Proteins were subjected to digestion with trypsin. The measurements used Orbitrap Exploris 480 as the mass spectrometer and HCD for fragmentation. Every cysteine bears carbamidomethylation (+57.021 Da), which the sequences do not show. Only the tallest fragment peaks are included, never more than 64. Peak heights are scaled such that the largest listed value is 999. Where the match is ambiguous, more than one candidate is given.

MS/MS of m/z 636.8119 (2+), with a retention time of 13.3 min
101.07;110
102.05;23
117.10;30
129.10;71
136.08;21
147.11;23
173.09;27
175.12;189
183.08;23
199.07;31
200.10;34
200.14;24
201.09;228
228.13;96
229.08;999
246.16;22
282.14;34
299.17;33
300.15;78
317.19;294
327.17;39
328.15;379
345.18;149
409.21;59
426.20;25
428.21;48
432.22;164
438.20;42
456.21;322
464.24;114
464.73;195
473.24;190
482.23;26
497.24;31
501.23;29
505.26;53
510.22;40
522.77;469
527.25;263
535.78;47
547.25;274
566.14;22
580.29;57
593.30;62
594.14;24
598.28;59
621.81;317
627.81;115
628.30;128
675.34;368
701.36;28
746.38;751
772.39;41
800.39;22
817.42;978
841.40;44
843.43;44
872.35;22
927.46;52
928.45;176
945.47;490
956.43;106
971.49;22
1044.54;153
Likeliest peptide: [+26.0157]-SDVQAAKDDAAR
Posterior probability: 0.80
Alternatives: anything else [0.20]
Observed mass: 1271.609 Da
Peak assignments: imm(Q) = 101.07, y1 = 175.12, internal-QA = 200.10, internal-AK = 200.14, a2 = 201.09, internal-VQ = 228.13, b2 = 229.08, y2 = 246.16, internal-VQA = 299.17, a3 = 300.15, y3 = 317.19, b3 = 328.15, y8(2+) = 409.21, a4 = 428.21, y4 = 432.22, b4-H2O = 438.20, b4 = 456.21, y9-H2O(2+) = 464.24, y9-NH3(2+) = 464.73, y9(2+) = 473.24, b5-NH3 = 510.22, y10(2+) = 522.77, b5 = 527.25, y5 = 547.25, y11(2+) = 580.29, b6 = 598.28, precursor-H2O(2+) = 627.81, precursor-NH3(2+) = 628.30, y6 = 675.34, y7 = 746.38, y8-NH3 = 800.39, y8 = 817.42, b8 = 841.40, y9-H2O = 927.46, y9-NH3 = 928.45, y9 = 945.47, b9 = 956.43, y10 = 1044.54